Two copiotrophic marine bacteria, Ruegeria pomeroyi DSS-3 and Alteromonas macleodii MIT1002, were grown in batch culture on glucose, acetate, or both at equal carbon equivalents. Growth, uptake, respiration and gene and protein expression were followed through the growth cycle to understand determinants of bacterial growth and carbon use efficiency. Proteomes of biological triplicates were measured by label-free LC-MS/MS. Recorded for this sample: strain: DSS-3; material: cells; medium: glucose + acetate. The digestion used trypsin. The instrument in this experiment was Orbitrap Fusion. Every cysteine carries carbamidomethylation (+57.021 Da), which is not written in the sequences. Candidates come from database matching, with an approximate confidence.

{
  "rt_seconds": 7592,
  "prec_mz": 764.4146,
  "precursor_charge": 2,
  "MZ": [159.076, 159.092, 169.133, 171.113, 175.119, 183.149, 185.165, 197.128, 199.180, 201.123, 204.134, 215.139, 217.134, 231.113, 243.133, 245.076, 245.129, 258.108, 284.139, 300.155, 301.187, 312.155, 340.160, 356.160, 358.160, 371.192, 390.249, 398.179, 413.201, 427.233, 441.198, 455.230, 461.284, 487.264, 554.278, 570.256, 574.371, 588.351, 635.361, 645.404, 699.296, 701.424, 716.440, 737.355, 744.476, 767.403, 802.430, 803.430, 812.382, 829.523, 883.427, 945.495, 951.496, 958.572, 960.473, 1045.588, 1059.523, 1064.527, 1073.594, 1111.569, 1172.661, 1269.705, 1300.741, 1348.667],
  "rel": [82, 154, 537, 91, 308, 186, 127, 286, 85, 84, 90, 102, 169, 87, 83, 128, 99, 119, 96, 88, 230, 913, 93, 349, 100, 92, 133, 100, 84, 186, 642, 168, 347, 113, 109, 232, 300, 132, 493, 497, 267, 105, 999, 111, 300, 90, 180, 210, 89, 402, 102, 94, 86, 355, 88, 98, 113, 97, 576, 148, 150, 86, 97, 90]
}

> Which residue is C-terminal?
K (lysine).

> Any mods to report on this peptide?
Yes, specifically cyclisation to pyroglutamate on the N-terminus.

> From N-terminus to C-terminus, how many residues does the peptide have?
Length: 14 residues.

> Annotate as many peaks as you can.
159.076	int AS
169.133	int PV-CO
197.128	int PV
215.139	int EI-CO
217.134	int FP-CO
231.113	a2
243.133	int EI
245.076	int DE
245.129	int FP
312.155	int PVD
356.160	b3
358.160	int DEI
390.249	y3
427.233	a4
441.198	int PVDE
455.230	b4
461.284	y4
554.278	int PVDEI
570.256	b5
574.371	y5
635.361	y12²⁺
645.404	y6
699.296	b6
716.440	y7
812.382	b7
829.523	y8
883.427	b8
958.572	y9
1073.594	y10
1172.661	y11
1269.705	y12

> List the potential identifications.
* (pyro)-QFPVDEIAALASRK | 99%

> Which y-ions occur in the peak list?
y3, y4, y5, y6, y7, y8, y9, y10, y11 and y12.

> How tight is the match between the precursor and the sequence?
The error is +3.5 ppm, given a calculated m/z of 764.4119.